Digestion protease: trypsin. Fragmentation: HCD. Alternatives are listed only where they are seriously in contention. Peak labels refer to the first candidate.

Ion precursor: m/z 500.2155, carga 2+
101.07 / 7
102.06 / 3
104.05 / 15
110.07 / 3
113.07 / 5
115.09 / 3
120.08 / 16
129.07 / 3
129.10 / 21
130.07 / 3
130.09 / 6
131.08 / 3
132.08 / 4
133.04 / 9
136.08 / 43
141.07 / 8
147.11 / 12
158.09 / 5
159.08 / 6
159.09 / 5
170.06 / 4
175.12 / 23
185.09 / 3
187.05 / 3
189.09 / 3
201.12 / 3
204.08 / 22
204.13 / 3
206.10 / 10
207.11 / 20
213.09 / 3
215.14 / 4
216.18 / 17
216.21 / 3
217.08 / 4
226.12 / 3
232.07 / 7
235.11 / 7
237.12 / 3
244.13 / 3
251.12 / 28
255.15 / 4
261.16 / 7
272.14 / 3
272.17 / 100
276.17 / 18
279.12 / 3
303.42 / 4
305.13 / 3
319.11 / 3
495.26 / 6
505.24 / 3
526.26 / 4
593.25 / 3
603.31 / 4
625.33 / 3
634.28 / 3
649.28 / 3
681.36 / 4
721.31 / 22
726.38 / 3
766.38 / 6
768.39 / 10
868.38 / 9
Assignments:
  175.12 y1 +R
  276.17 y2 +T
  505.24 y4 +ND
  634.28 y5 +E
  721.31 y6 +S
  868.38 y7 +F
  279.12 b2 +MF
  158.09 y1-NH3
  251.12 a2
  102.06 imm. E
  104.05 imm. M
  120.08 imm. F
Match: MFSENDTR (very strong, 99%)
Modifications: none; Chemical formula: C40H62N12O16S; Calculated mass: 998.4127 Da; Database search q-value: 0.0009; Residues whose order the peaks leave open: N5-D6